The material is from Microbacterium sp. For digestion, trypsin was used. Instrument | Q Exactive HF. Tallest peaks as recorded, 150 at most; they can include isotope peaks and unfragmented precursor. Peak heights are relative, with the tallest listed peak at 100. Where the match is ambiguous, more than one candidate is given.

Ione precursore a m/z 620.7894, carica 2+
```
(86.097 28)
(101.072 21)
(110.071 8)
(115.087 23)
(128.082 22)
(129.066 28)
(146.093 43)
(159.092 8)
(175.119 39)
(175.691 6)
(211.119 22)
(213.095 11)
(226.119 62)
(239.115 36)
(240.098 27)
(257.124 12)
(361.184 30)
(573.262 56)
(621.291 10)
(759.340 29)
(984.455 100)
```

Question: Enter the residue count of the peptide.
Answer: It has 10 residues.

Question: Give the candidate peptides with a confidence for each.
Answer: QQPQWPDADR
P(correct): 0.99

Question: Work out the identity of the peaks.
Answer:
mz,ion
101.072,a1
159.092,imm(W)
175.119,y1
226.119,internal QP
239.115,b2-H2O
240.098,b2-NH3
257.124,b2
361.184,y3
573.262,y5
759.340,y6
984.455,y8